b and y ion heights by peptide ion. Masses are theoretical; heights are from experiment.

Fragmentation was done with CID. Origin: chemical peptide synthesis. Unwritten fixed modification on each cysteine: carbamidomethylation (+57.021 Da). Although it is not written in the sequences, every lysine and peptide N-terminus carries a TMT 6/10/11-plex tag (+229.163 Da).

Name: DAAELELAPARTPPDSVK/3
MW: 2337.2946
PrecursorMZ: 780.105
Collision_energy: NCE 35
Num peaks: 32
345.197 60 b1+
376.276 90 y1+
387.732 20 y5++
416.234 30 b2+
436.258 40 y6++
475.344 20 y2+
486.782 10 y7++
487.271 40 b3+
562.376 470 y3+
564.832 10 y8++
616.314 130 b4+
648.877 70 y10++
677.403 20 y4+
684.396 170 y11++
729.398 70 b5+
734.404 70 b12++
740.938 350 y12++
805.459 40 y13++
858.441 210 b6+
862.001 150 y14++
871.509 170 y6+
888.970 999 b15++
926.523 50 y15++
932.486 40 b16++
962.041 70 y16++
971.525 100 b7+
972.556 120 y7+
982.020 50 b17++
997.560 140 y17++
1042.562 150 b8+
1210.652 10 b10+
1296.747 30 y10+

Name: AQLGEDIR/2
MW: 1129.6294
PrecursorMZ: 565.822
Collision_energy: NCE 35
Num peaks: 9
175.119 30 y1+
288.203 699 y2+
403.230 20 y3+
429.266 20 b2+
542.350 20 b3+
728.414 40 b5+
830.437 10 y7+
843.441 999 b6+
956.525 20 b7+

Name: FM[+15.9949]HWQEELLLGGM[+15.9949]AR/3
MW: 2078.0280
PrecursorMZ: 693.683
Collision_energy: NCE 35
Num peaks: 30
331.170 28 b3++
377.239 42 b1+
393.191 222 y3+
424.210 55 b4++
450.213 111 y4+
488.239 153 b5++
507.234 569 y5+
524.274 28 b2+
552.760 180 b6++
616.819 55 y11++
617.282 721 b7++
620.318 375 y6+
661.333 402 b3+
673.824 999 b8++
709.858 28 y12++
730.366 916 b9++
733.403 236 y7+
778.388 55 y13++
786.908 361 b10++
815.418 180 b11++
843.929 83 b12++
846.487 83 y8+
847.412 111 b4+
851.906 28 y14++
917.447 42 b13++
952.965 28 b14++
975.471 69 b5+
1104.513 55 b6+
1232.630 83 y11+
1233.556 42 b7+

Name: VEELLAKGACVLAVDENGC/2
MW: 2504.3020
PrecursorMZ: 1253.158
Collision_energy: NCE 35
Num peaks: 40
458.281 75 b2+
587.324 179 b3+
594.182 30 y5+
685.426 119 b9++
693.251 45 y6+
700.408 224 b4+
764.288 45 y7+
765.442 253 b10++
811.397 45 y13++
813.492 224 b5+
814.976 343 b11++
871.518 611 b12++
877.372 104 y8+
884.529 179 b6+
903.458 104 y15++
907.036 999 b13++
956.571 313 b14++
960.000 164 y16++
976.440 89 y9+
1014.084 701 b15++
1024.521 89 y17++
1078.605 388 b16++
1089.043 209 y18++
1135.627 507 b17++
1136.471 89 y10+
1164.138 298 b18++
1207.508 164 y11+
1241.787 134 b7+
1264.530 30 y12+
1298.808 119 b8+
1369.846 194 b9+
1529.876 119 b10+
1621.788 119 y13+
1628.945 134 b11+
1692.825 104 y14+
1742.029 209 b12+
1805.909 45 y15+
1813.066 119 b13+
1912.134 104 b14+
1918.993 30 y16+

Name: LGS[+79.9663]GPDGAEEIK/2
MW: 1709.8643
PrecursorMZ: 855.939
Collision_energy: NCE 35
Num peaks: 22
343.254 80 b1+
376.276 200 y1+
400.276 70 b2+
489.360 140 y2+
567.274 50 b3+
618.402 100 y3+
624.296 10 b4+
656.305 20 y10++
747.445 70 y4+
818.482 70 y5+
836.375 500 b6+
875.504 999 y6+
893.397 20 b7+
964.434 40 b8+
990.531 30 y7+
1087.583 80 y8+
1093.476 50 b9+
1144.605 619 y9+
1222.519 70 b10+
1311.603 10 y10+
1335.603 110 b11+
1368.625 40 y11+

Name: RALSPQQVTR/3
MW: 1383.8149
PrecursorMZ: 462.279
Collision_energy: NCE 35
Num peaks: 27
175.119 330 y1+
193.639 110 b1++
229.158 90 b2++
276.167 120 y2+
285.700 80 b3++
316.180 90 y5++
329.216 340 b4++
364.706 549 y6++
375.235 280 y3+
377.742 70 b5++
386.271 150 b1+
408.222 60 y7++
441.772 819 b6++
500.283 10 y9++
503.294 619 y4+
505.801 999 b7++
555.335 829 b8++
570.393 60 b3+
605.859 799 b9++
631.352 220 y5+
657.424 90 b4+
728.405 500 y6+
815.437 70 y7+
882.536 60 b6+
928.521 40 y8+
999.558 30 y9+
1010.594 30 b7+

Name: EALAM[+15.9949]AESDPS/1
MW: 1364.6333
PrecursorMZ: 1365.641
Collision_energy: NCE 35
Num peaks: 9
430.250 20 b2+
543.334 60 b3+
614.371 90 b4+
761.406 60 b5+
832.444 40 b6+
961.486 110 b7+
1048.518 60 b8+
1163.545 999 b9+
1260.598 20 b10+